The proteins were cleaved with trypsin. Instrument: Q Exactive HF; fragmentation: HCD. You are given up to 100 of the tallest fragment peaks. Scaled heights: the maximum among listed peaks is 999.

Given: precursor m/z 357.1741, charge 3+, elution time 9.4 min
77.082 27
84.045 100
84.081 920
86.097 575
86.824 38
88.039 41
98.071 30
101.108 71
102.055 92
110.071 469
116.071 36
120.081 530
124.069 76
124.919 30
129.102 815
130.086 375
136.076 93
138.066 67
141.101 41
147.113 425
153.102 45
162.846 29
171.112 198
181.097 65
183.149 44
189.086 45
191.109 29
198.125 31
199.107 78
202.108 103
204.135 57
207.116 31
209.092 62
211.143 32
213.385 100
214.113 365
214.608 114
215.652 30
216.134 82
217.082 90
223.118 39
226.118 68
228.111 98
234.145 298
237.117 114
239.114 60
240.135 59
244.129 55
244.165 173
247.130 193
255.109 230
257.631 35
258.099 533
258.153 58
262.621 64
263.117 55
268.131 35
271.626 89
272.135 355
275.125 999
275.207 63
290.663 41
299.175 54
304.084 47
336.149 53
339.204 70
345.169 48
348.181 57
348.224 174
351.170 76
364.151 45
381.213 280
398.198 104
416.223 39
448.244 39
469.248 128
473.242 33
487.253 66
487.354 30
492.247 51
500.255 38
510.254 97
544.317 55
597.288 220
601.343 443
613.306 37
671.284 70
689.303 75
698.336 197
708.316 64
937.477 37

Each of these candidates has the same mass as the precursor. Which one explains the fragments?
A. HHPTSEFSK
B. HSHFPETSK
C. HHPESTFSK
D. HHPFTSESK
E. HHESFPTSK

A fits best. Matching the b and y ions to the spectrum gives 12 for A, 2 for B, 9 for C, 6 for D and 5 for E.

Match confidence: confident
Labelled peaks: b2 275.13 | immonium K-NH3 84.08 | y1-H2O 129.10 | immonium F 120.08 | immonium H 110.07 | y1 147.11 | y1-NH3 130.09 | y2 234.15 | y3 381.21 | y5 597.29 | y6 698.34 | a2 247.13 | b4²⁺ 237.12 | y7²⁺ 398.20 | immonium E-H2O 84.05 | b4-H2O²⁺ 228.11 | y4 510.25 | immonium E 102.06 | b5-H2O²⁺ 271.63 | y2-H2O 216.13 | precursor-H2O³⁺ 351.17 | b6 689.30 | immonium K 101.11 | b6-H2O 671.28 | b2²⁺ 138.07 | b6-H2O²⁺ 336.15 | y4-H2O 492.25 | internal SEF 364.15 | y3²⁺ 191.11